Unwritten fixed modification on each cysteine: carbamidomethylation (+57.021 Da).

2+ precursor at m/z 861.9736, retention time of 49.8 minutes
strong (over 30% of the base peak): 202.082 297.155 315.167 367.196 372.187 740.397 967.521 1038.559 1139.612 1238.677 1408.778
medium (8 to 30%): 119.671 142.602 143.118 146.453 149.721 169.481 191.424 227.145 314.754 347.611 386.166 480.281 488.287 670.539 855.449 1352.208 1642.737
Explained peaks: {"202.082": "b2", "297.155": "b3-H2O", "315.167": "b3", "367.196": "y3", "372.187": "b4", "480.281": "y4", "740.397": "y6", "967.521": "y8", "1038.559": "y9", "1139.612": "y10", "1238.677": "y11", "1408.778": "y13"}
Possible sequences:
* NSIGIVTALNPYIGYK: 99%
PTMs: none; Molecular formula: C80H127N19O23; Mass error: -1.5 ppm; Bond coverage: 10 of 15; Observed mass: 1721.933 Da; Stretches of unproven order: N1-S2, L9-N10, P11-Y12, G14-K16

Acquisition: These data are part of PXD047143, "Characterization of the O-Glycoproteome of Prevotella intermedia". The analysed material came from Prevotella intermedia ATCC 25611 = DSM 20706. The sample: strain: ATCC 25611. Digest: trypsin. Measured on Orbitrap Fusion Lumos.